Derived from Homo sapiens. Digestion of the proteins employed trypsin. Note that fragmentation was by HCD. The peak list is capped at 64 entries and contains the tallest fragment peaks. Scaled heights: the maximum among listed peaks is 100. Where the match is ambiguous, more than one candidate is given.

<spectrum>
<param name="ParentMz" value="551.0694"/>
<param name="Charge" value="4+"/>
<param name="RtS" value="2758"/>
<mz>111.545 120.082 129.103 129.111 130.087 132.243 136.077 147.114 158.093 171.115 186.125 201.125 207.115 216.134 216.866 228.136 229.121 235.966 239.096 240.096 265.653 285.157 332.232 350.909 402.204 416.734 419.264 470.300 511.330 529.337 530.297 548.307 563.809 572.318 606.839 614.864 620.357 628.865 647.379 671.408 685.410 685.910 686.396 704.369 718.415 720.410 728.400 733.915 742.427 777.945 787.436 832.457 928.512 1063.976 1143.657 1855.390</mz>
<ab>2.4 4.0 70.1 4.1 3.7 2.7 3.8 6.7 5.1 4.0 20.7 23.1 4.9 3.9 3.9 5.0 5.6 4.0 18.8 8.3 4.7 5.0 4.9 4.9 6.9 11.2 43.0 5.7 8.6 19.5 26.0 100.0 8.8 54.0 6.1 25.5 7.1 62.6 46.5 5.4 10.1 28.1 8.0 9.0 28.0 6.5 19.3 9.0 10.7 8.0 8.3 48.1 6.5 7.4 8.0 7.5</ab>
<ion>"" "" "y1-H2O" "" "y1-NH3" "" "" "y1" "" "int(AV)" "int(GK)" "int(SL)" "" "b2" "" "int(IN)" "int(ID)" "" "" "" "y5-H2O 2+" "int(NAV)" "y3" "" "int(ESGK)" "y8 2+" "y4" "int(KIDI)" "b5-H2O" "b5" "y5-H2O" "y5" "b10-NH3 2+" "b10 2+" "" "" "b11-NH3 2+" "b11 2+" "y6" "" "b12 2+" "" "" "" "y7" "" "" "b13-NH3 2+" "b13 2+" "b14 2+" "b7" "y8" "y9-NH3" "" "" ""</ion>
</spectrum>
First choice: KSLSIEEKIDIINAVESGKK [99%]
Modified residues: none; Formula: C96H169N25O33; Calculated mass: 2200.2315 Da; Mass error: +7.7 ppm; Share of listed intensity explained: 78%; Cleavages seen: 12 of 19; Organism: Homo sapiens; Neutral mass: 2200.248 Da